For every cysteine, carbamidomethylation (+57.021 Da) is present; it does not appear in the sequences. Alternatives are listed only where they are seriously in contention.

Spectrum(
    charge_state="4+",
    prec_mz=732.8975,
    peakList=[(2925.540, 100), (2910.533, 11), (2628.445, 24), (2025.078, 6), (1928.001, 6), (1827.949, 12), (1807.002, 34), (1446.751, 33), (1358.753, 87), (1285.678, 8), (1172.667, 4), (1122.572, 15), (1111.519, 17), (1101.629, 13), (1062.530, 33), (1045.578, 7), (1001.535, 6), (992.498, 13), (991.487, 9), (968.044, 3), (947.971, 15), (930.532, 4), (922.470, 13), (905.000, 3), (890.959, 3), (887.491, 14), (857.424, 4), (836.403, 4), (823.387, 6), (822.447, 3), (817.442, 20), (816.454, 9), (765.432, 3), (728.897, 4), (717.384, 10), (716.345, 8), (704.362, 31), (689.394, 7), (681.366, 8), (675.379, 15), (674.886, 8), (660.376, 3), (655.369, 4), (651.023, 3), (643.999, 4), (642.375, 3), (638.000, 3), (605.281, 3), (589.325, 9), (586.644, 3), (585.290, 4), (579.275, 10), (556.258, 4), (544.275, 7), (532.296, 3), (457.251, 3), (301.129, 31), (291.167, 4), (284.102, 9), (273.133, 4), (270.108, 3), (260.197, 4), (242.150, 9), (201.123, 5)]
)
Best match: YHGGESLIHKPTSLVHATLAVQGAGLGSK, 90%
Chemical formula: C130H210N38O39
Mass error: -0.3 ppm
Matched intensity: 32%
Backbone bonds with an ion: 13 of 28
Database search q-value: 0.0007
Protein: Uncharacterized protein (NEMVEDRAFT_v1g243534, A7S8C3)
Taxon: Nematostella vectensis
Annotated peaks: 242.15 = internal-AGL; 273.13 = a2; 291.17 = y3; 301.13 = b2; 589.33 = y7; 655.37 = y14++; 681.37 = b19+++; 704.36 = b13++; 717.38 = y8; 816.45 = y9; 857.42 = b8; 887.49 = y10; 968.04 = y20++; 1101.63 = y12; 1122.57 = b10; 1172.67 = y13; 1807.00 = y19; 1827.95 = b17; 2025.08 = b19-NH3; 2628.45 = y27

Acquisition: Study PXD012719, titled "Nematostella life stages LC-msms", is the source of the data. Species sampled: Nematostella vectensis. The sample was digested using trypsin. MS/MS acquired on Q Exactive. Fragment peaks have been charge-reduced to 1+ wherever their charge could be determined.